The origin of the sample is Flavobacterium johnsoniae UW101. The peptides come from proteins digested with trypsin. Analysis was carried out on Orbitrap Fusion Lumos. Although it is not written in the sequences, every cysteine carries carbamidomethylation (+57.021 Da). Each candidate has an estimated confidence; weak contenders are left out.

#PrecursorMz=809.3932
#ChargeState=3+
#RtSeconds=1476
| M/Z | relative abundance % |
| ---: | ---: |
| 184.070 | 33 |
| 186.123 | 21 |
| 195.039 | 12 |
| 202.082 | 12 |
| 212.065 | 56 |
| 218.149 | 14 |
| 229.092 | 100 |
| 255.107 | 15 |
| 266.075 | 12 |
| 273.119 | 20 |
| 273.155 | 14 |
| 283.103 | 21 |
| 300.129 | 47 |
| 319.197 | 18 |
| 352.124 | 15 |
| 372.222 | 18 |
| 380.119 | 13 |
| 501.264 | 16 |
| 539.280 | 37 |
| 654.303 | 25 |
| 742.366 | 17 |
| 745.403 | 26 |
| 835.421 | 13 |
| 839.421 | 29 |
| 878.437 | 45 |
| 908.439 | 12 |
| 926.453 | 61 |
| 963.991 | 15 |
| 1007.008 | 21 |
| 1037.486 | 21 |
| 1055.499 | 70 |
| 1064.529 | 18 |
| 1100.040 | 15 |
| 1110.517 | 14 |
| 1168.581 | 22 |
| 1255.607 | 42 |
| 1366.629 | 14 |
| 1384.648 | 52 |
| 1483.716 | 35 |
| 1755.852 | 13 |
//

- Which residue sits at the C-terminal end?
  That is lysine (K).

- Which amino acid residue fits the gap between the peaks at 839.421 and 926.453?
  Difference 87.032, in line with serine (S) (residue mass 87.032).

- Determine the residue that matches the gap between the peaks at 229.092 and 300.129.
  The distance between the peaks is 71.037, which fits the residue mass of alanine (A), 71.037.

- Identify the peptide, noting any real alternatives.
  NNANSAVSGKVESIESGKDGYTAK - almost certain

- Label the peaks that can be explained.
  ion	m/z
b2	229.092
y10	1055.499
y9	926.453
b2-NH3	212.065
y13	1384.648
b3	300.129
y17++	878.437
y12	1255.607
y5	539.280
y14	1483.716
internal NS-H2O	184.070
y8	839.421
y6	654.303
y11	1168.581
y20++	1007.008
y10-H2O	1037.486
internal GK	186.123
b3-NH3	283.103
internal ANS	273.119
internal VSGK	372.222
y3	319.197
y14++	742.366
internal ANS-H2O	255.107
y13-H2O	1366.629
internal SGK	273.155
y2	218.149
y17	1755.852
internal NS	202.082
y9-H2O	908.439

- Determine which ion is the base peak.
  Ion b2 is the peak at m/z 229.092: the first 2 residues (NN), charge 1+.

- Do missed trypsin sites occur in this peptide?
  2 missed, following K10 and K18.

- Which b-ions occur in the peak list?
  b2 and b3.